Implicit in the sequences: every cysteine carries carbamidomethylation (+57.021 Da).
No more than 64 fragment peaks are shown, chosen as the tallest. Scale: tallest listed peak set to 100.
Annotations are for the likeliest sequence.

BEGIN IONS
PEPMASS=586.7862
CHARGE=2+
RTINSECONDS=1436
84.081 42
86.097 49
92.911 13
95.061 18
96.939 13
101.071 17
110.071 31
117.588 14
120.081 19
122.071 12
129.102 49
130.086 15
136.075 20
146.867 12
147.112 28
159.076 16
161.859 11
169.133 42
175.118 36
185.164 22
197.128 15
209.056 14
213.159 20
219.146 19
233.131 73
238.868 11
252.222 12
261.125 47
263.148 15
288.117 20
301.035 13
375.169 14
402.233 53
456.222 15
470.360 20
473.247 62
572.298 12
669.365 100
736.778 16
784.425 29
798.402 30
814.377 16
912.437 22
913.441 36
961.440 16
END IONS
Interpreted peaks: L/I immonium (86.097); y1 (175.118); b2-64 (197.128); a2 (233.131); b2 (261.125); b3 (375.169); y5-17 (456.222); y5 (473.247); y7 (669.365); y8 (798.402); y9 (912.437)
Shortlist:
  M[Oxidation]LNEPVPGGSR: 99%
Modifications: oxidation on M1 | Chemical formula: C48H81N15O17S | Theoretical neutral mass: 1171.5656 Da | Share of listed intensity explained: 39% | Bond coverage: 5 of 10 | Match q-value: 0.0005 | Protein: Putative Quinol-cytochrome c reductase, cytochrome b subunit (NITMOv2_0735, A0A0K2G872) | Observed mass: 1171.558 Da

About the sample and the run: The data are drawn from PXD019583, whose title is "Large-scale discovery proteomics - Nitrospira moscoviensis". The specimen is from Nitrospira moscoviensis. Sample details: run type: fraction series; strain: M-1; genome: NZ_CP011801.1; material: cells; medium: NOB mineral salts medium with nitrite; setting: membrane bioreactor, steady state; extract: soluble protein fraction, high pH reversed-phase fractionated; fraction: high pH fraction 3. Protein digestion was performed with trypsin. The instrument used was Q Exactive.